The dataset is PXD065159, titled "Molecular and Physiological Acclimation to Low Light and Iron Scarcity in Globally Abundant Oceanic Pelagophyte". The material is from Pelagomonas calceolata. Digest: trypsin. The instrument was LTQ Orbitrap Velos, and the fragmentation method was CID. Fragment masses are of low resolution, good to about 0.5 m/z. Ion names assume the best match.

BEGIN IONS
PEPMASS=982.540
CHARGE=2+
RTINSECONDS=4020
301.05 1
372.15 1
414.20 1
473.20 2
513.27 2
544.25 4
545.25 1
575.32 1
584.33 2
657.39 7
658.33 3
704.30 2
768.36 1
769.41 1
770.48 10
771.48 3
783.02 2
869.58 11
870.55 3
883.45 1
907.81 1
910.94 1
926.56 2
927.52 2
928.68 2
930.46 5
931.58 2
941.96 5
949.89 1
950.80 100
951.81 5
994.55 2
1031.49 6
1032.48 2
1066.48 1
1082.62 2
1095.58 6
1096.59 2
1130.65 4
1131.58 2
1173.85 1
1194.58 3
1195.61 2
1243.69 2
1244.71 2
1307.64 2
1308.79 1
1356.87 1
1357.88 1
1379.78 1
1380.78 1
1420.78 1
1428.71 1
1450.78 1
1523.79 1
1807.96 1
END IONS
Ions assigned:
768.36 → y6
994.55 → y8
1095.58 → y9
1194.58 → y10
473.20 → b3
544.25 → b4
657.39 → b5
770.48 → b6
869.58 → b7
545.25 → b4 M+1
658.33 → b5 M+1
771.48 → b6 M+1
870.55 → b7 M+1
1096.59 → y9 M+1
1195.61 → y10 M+1
Best candidate: (tmt)-AATALLVTPEEFVAM(ox)R
Match confidence: very strong
Other candidates: n/a
Cleavages seen: 7 of 15
Order not shown by the fragments: A1-T3, P9-E10, E11-R16